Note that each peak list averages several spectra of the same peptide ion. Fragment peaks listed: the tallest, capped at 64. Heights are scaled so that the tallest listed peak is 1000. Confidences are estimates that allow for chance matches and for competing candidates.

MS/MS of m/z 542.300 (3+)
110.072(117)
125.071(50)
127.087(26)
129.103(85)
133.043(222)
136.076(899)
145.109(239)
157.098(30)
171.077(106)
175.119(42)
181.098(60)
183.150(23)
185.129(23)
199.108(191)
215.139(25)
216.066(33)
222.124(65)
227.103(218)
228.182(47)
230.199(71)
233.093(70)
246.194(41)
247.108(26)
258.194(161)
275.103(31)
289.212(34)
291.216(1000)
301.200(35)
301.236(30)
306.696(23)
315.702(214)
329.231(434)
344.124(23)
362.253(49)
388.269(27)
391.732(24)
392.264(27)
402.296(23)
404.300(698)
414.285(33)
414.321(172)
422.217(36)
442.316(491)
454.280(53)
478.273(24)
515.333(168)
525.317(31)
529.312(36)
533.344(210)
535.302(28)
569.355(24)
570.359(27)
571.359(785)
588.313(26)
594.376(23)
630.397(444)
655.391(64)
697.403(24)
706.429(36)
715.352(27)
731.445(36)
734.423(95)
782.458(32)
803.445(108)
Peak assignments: 291.216 is y1 | 404.300 is y2 | 533.344 is y3 | 630.397 is y4 | 315.702 is y4++ | 731.445 is y5 | 258.194 is b1 | 329.231 is b2 | 442.316 is b3 | 571.359 is b4 | 734.423 is b5 | 515.333 is y3-H2O | 306.696 is y4-H2O++ | 230.199 is a1 | 301.236 is a2 | 414.321 is a3 | 706.429 is a5 | 181.098 is TP-H2O internal | 185.129 is AI internal | 199.108 is TP internal | 227.103 is PE internal | 133.043 is imm(C(cam)) | 136.076 is imm(Y) | 145.109 is cleaved tag
Top candidate: [+144.1021]-LAIEYC[+57.0215]TPEIK[+144.1021] (confidence 99%)
Chemical formula: C68[13C]6H121N15[15N]2O21S | Calculated monoisotopic mass: 1623.8786 Da | Explained intensity: 81% | Bonds covered: 10 of 10 | Order not shown by the fragments: none

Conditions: This one is from Plasmodium falciparum. These are HCD spectra.